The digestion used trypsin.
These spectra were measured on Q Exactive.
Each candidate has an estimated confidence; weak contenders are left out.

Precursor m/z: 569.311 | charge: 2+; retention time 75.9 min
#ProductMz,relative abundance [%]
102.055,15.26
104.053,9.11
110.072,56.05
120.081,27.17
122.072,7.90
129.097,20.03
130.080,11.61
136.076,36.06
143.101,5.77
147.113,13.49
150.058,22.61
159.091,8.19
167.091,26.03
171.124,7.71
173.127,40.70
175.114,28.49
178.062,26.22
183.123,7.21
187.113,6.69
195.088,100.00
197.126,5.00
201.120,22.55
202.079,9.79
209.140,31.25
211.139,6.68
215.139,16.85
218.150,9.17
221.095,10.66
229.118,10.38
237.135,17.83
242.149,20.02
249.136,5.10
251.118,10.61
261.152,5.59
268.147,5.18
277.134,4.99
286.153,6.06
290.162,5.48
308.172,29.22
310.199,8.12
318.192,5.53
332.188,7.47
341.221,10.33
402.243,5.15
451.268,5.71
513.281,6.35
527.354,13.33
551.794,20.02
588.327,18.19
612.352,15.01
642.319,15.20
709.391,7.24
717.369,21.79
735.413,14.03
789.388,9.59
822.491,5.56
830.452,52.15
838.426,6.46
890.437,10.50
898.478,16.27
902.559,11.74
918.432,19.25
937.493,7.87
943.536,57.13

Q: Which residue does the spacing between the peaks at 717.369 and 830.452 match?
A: The gap amounts to 113.083; the matching residue is leucine or isoleucine (L/I) at residue mass 113.084.

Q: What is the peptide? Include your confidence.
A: GHLLEWVQR
ID confidence: very high

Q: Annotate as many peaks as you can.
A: {"102.055": "imm. E", "110.072": "imm. H", "159.091": "imm. W", "167.091": "a2+", "195.088": "b2+", "286.153": "y2-NH3+", "290.162": "b3-H2O+", "308.172": "b3+", "402.243": "y3+", "588.327": "y4+", "717.369": "y5+", "830.452": "y6+", "943.536": "y7+"}